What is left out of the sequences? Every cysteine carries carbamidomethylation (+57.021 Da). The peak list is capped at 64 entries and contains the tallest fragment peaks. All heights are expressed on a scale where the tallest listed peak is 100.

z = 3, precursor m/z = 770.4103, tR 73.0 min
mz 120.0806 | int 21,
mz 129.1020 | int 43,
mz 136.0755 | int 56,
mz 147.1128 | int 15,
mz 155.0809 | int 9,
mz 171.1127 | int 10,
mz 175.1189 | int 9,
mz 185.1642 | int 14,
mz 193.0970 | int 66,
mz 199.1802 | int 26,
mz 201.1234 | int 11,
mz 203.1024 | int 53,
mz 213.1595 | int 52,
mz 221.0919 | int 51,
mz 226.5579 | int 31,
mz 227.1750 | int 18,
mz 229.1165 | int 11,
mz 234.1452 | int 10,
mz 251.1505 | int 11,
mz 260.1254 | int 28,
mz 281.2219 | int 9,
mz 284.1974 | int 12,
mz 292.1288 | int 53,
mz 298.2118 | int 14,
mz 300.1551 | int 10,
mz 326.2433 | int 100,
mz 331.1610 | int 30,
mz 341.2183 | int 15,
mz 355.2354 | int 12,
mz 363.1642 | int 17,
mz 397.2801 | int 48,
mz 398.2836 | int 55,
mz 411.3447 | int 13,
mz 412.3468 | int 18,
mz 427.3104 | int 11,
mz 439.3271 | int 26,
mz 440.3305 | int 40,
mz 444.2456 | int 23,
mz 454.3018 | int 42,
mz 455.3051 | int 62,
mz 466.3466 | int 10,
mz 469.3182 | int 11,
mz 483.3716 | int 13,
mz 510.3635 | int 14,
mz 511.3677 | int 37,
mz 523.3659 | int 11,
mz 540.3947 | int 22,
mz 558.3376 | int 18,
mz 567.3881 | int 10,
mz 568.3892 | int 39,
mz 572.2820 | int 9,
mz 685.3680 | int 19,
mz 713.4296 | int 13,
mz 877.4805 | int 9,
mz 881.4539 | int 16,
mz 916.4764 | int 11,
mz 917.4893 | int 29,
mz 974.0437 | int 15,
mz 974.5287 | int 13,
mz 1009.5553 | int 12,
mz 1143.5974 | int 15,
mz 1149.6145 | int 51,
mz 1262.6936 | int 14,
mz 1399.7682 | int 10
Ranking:
1. GYAALGYTLHLPAEDKYLVSK	high, 90%
Elemental formula: C108H165N25O31
Theoretical neutral mass: 2308.2103 Da
Precursor mass error: -0.5 ppm
Taxon: Fervidobacterium pennivorans
Observed mass: 2308.209 Da
Peak labels: 147.11 [y(1)] | 234.15 [y(2)] | 1149.61 [y(10)] | 1262.69 [y(11)] | 1399.77 [y(12)] | 917.49 [y(16)(2+)] | 974.04 [y(17)(2+)] | 1009.56 [y(18)(2+)] | 221.09 [b(2)] | 292.13 [b(3)] | 363.16 [b(4)] | 129.10 [y(1)-H2O] | 193.10 [a(2)] | 136.08 [imm(Y)]

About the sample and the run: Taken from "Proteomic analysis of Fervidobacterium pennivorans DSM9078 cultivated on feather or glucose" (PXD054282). The sample was prepared from Fervidobacterium pennivorans DSM 9078. Recorded for this sample: strain: DSM 9078; genome: CP003260. Protease used: trypsin. Acquisition was done on Orbitrap Exploris 480.